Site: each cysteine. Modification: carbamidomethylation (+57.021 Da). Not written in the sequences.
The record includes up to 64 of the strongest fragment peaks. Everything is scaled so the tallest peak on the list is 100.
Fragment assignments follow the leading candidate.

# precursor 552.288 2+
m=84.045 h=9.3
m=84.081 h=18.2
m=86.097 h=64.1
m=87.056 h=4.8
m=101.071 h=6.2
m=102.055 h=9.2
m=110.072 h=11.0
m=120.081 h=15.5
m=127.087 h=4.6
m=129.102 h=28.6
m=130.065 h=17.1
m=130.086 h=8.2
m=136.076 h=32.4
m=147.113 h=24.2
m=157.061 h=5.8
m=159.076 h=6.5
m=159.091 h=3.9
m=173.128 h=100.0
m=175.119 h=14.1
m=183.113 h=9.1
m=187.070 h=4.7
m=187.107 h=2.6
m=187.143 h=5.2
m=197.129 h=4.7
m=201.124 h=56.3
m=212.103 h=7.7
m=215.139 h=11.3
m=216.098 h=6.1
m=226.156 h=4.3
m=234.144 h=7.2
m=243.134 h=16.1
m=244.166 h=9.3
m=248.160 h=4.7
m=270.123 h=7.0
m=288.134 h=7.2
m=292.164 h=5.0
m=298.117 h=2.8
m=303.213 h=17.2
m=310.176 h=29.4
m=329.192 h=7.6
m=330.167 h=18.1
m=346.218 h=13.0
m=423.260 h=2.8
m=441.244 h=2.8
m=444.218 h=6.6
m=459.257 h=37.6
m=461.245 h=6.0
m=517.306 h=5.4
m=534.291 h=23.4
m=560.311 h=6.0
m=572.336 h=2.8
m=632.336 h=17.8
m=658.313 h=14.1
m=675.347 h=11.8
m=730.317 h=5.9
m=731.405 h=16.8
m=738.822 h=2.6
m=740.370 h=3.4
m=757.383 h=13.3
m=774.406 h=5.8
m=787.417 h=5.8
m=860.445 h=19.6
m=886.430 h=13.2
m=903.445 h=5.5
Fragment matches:
mz,ion
84.045,imm. E-H2O
86.097,imm. L/I
102.055,imm. E
173.128,a2
175.119,y1
183.113,b2-H2O
201.124,b2
215.139,internal-LE-CO
243.134,internal-LE
329.192,y2-NH3
330.167,b3
346.218,y2
444.218,y3-NH3
461.245,y3
560.311,y4
658.313,y5-NH3
675.347,y5
757.383,y6-NH3
774.406,y6
886.430,y7-NH3
903.445,y7
Match: SLEVDVDK(carb)R (90%)
PTMs: carbamylation on K8; Molecular formula: C45H78N14O18; Explained intensity: 47%; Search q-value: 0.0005; Protein: non-specific serine/threonine protein kinase (DPMN_004239, A0A9D4MPZ4); Protein positions: 444-452; Taxon: Dreissena polymorpha; Measured neutral mass: 1102.561 Da

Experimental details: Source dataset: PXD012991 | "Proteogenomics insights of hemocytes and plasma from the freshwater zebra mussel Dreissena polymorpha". The sample originates from Dreissena polymorpha. Peptides were generated by digestion with trypsin. Data acquired on Q Exactive.